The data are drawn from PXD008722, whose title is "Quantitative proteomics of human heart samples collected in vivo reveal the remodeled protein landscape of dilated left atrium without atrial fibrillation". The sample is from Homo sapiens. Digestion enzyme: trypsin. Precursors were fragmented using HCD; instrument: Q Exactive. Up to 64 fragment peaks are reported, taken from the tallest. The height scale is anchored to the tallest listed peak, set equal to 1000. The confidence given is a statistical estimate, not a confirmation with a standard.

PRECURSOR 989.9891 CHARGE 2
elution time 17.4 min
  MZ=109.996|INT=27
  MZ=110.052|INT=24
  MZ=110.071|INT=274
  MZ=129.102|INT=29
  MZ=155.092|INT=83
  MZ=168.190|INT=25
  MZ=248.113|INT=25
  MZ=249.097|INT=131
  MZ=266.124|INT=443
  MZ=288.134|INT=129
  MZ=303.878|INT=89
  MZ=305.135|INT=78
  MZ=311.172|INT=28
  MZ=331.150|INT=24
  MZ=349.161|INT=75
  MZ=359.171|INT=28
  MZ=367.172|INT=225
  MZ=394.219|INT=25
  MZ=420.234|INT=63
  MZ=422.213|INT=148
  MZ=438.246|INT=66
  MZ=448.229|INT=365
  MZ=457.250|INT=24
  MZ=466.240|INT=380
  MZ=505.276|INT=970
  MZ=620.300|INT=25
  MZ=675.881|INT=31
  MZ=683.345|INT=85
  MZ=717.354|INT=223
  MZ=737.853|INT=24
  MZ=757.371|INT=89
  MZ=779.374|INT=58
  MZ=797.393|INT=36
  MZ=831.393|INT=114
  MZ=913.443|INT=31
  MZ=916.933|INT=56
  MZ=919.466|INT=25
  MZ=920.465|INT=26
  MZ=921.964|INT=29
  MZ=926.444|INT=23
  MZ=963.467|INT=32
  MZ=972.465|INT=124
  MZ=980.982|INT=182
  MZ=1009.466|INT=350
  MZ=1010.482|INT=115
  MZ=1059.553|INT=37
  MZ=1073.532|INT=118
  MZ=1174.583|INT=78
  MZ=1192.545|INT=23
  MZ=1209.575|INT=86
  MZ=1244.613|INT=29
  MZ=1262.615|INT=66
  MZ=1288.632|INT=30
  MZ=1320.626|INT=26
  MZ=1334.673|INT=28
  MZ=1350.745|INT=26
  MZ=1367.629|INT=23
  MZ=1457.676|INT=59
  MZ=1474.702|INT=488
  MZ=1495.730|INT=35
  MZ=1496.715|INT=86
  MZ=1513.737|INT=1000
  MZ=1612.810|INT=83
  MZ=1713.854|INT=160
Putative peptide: HQTVPQNTGGKNPDPW(kyn)AK (probable, 85%)
Mods: oxidation to kynurenine on W16
Molecular formula: C85H131N27O28
Calculated monoisotopic mass: 1977.9657 Da
Precursor error: -1.0 ppm
Explained intensity: 77%
Bond coverage: 12 of 17
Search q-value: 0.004
Precursor neutral mass: 1977.964 Da
Order not shown by the fragments: H1-Q2, P5-Q6, G10-K11, P15-A17
Annotation:
mz,ion
110.071,H immonium
129.102,y1-H2O
248.113,b2-H2O
249.097,b2-NH3
266.124,b2
288.134,internal PW(kyn)
349.161,b3-H2O
359.171,internal PW(kyn)A
367.172,b3
438.246,a4
448.229,b4-H2O
466.240,b4
505.276,y4
620.300,y5
717.354,y6
737.853,b14^2
757.371,y14^2
831.393,y7
916.933,b17^2
963.467,b9
980.982,p-H2O^2
1073.532,y10
1174.583,y11
1244.613,b12-H2O
1262.615,b12
1288.632,y12
1457.676,b14-NH3
1474.702,b14
1495.730,y14-H2O
1496.715,y14-NH3
1513.737,y14
1612.810,y15
1713.854,y16